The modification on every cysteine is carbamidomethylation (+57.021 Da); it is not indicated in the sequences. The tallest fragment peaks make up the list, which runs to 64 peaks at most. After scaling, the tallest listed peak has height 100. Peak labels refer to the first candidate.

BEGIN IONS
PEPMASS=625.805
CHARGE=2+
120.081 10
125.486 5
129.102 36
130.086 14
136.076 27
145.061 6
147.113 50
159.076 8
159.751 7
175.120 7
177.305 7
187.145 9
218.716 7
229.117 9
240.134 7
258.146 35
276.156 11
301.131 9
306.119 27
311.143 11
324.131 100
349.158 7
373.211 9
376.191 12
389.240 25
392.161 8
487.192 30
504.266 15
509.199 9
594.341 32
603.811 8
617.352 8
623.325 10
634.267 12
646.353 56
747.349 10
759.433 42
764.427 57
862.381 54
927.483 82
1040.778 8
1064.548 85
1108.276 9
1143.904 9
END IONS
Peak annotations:
mz,ion
147.113,y1 +K
276.156,y2 +E
389.240,y3 +L
504.266,y4 +D
617.352,y5 +L
764.427,y6 +F
927.483,y7 +Y
1064.548,y8 +H
324.131,b3 +DAH
487.192,b4 +Y
634.267,b5 +F
747.349,b6 +L
862.381,b7 +D
129.102,y1-H2O
130.086,y1-NH3
258.146,y2-H2O
306.119,b3-H2O
159.076,a2
229.117,int LD
301.131,int HY
311.143,int YF
120.081,immonium F
136.076,immonium Y
Call: DAHYFLDLEK
How sure: 99%
PTMs: none; Chemical formula: C58H83N13O18; Calculated monoisotopic mass: 1249.5979 Da; Share of listed intensity explained: 73%; Backbone bonds with an ion: 8 of 9; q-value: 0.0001; From protein: Uncharacterized protein LOC113504329 (LOC113504329, A0A7E5WNR9); Taxon: Trichoplusia ni

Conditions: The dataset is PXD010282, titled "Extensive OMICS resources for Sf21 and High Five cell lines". Organisms in this study: Spodoptera frugiperda and Trichoplusia ni. Protease for the digest: trypsin. These are deconvoluted peaks, so an ion of higher charge, the precursor included, can appear at its 1+ m/z.